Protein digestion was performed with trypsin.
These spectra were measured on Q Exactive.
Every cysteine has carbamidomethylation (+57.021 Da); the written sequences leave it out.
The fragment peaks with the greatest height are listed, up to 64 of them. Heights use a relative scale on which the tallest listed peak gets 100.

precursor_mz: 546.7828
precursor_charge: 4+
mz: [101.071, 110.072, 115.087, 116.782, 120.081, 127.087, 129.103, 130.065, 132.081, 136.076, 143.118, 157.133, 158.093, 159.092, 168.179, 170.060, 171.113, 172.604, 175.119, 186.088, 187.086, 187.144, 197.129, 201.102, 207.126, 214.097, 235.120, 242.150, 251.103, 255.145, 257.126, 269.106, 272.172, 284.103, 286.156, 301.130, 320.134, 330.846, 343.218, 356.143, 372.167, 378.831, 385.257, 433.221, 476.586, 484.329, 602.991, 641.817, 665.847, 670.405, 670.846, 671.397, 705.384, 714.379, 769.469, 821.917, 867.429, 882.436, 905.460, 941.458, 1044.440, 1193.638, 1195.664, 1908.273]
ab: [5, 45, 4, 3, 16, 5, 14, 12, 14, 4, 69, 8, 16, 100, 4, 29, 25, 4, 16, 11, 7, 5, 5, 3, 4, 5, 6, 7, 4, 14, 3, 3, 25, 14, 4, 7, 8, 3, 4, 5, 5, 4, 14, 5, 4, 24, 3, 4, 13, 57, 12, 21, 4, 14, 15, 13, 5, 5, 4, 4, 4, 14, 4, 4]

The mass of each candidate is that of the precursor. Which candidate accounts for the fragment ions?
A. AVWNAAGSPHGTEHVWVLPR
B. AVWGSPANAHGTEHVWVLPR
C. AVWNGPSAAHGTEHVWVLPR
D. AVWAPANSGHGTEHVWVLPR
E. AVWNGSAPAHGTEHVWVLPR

It is A, AVWNAAGSPHGTEHVWVLPR.

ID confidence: confident
Peak identities:
159.092 Imm-W
143.118 a2
670.405 y5
110.072 Imm-H
272.172 y2
171.113 b2
484.329 y4
158.093 y1-17
175.119 y1
769.469 y6
714.379 y12^2+
1193.638 y10
255.145 y2-17
385.257 y3
821.917 y15^2+
665.847 y11^2+
186.088 internal NA
301.130 internal WN
235.120 internal PH
372.167 internal WNA
705.384 y12-18^2+
286.156 internal VW
476.586 y12^3+
905.460 y17-18^2+
207.126 internal PH-28
257.126 internal NAA